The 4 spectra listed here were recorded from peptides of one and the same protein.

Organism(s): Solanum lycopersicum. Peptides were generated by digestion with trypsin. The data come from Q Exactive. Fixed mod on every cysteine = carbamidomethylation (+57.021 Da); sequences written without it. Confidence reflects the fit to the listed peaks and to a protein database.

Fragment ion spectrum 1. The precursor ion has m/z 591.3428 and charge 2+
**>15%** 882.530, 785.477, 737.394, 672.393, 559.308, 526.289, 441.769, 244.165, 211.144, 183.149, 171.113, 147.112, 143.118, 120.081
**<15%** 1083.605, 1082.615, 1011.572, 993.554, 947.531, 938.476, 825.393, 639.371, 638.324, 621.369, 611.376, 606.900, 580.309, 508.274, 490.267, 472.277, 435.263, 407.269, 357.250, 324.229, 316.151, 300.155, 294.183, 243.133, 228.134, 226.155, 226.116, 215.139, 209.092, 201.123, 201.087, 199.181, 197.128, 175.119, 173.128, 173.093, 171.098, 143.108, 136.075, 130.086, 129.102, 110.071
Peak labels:
y(1) 147.112
y(2) 244.165
y(3) 357.250
y(4) 472.277
y(5) 559.308
y(6) 672.393
y(7) 785.477
y(8) 882.530
y(8)++ 441.769
y(9) 1011.572
y(10) 1082.615
b(2) 171.113
b(3) 300.155
y(1)-H2O 129.102
y(1)-NH3 130.086
y(2)-H2O 226.155
y(9)-H2O 993.554
a(2) 143.118
int(AE-CO) 173.093
int(LS-CO) 173.128
int(PL-CO) 183.149
int(AE) 201.087
int(LS) 201.123
int(PL) 211.144
int(LSD) 316.151
int(PLL) 324.229
int(PLLSD) 526.289
int(PLLSDL) 639.371
Candidate: VAEPLLSDLPK [confident]

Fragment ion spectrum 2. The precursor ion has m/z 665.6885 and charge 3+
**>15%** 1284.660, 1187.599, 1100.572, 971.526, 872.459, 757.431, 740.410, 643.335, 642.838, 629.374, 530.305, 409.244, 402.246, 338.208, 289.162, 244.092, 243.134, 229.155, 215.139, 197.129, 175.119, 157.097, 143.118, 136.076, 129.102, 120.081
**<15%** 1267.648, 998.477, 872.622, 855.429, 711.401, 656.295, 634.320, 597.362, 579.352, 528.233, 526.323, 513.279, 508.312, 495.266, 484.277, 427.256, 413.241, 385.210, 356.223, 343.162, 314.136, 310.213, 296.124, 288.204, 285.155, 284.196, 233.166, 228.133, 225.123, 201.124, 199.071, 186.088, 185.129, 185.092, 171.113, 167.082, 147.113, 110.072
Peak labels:
y(1) 175.119
y(2) 289.162
y(3) 402.246
y(4) 530.305
y(5) 629.374
y(6) 757.431
y(7) 872.459
y(8) 971.526
y(9) 1100.572
y(10) 1187.599
y(11) 1284.660
b(2) 243.134
b(4) 427.256
b(5) 526.323
b(6) 597.362
b(7) 711.401
y(4)-NH3 513.279
y(6)-NH3 740.410
y(7)-NH3 855.429
y(11)-NH3++ 634.320
b(2)-H2O 225.123
b(3)-H2O 338.208
b(4)-H2O 409.244
b(5)-H2O 508.312
b(6)-H2O 579.352
a(2) 215.139
int(AV-CO) 143.118
int(PS-CO) 157.097
int(PS-H2O) 167.082
int(AV) 171.113
int(PS) 185.092
int(IA) 185.129
int(AN) 186.088
int(QV) 228.133
int(DQ) 244.092
int(IAV) 284.196
int(VAN) 285.155
int(PSE-H2O) 296.124
int(PSE) 314.136
int(VDQ) 343.162
int(PSEVD) 528.233
Candidate: ELIAVANPSEVDQVQLNR [confident]

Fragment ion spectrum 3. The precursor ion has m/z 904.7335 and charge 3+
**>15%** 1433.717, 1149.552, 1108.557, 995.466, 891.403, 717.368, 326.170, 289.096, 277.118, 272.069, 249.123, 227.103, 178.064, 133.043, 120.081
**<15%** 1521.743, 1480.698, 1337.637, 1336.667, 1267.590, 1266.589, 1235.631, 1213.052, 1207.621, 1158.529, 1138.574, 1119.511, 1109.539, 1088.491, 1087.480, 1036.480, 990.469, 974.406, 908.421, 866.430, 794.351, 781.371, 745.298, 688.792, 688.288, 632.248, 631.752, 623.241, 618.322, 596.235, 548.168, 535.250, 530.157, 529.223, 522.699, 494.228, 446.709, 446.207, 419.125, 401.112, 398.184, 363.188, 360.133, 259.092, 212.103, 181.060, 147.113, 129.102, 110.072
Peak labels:
y(1) 147.113
y(3) 363.188
y(4) 494.228
y(7) 794.351
y(8) 891.403
y(8)++ 446.207
y(9) 990.469
y(10) 1119.511
y(11) 1266.589
y(12) 1337.637
y(14) 1521.743
b(2) 289.096
b(3) 360.133
b(9)++ 522.699
b(10)++ 596.235
b(11)++ 631.752
b(12)++ 688.288
y(1)-H2O 129.102
y(23)-H2O++ 1267.590
b(2)-NH3 272.069
b(11)-NH3++ 623.241
a(1) 133.043
int(PGG) 212.103
int(FE-CO) 249.123
int(FE) 277.118
int(EVP) 326.170
int(PGGW) 398.184
int(PGGWM) 529.223
imm. H 110.072
imm. F 120.081
Candidate: CQADAEMTHFALAFEVPGGWMSEK [confident]

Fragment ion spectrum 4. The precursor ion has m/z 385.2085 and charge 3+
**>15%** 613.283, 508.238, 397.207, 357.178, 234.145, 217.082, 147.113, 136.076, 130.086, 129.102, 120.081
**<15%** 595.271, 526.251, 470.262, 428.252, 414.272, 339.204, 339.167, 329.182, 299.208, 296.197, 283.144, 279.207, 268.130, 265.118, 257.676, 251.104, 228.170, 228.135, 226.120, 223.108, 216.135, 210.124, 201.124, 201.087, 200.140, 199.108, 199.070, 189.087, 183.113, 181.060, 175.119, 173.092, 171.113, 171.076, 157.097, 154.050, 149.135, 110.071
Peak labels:
y(1) 147.113
y(2) 234.145
y(3) 397.207
y(3)++ 199.108
y(4) 526.251
y(5) 613.283
b(2) 228.170
b(3) 299.208
b(4) 428.252
y(1)-H2O 129.102
y(1)-NH3 130.086
y(2)-H2O 216.135
y(4)-H2O 508.238
y(5)-H2O 595.271
int(AE-CO) 173.092
int(IS-H2O) 183.113
int(SE-CO) 189.087
int(SE-H2O) 199.070
int(KA) 200.140
int(AE) 201.087
int(IS) 201.124
int(SE) 217.082
int(YS-CO) 223.108
int(YS) 251.104
int(KAE) 329.182
imm. Y 136.076
Candidate: VKAEISEYSK [confident]

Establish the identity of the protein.
Uncharacterized protein (LOC101262892, A0A3Q7J3G4).

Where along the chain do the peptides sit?
VKAEISEYSK (195-204), VAEPLLSDLPK (270-280), CQADAEMTHFALAFEVPGGWMSEK (298-321), ELIAVANPSEVDQVQLNR (400-417).

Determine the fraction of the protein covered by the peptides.
They account for 63 of the protein's 504 residues (12%).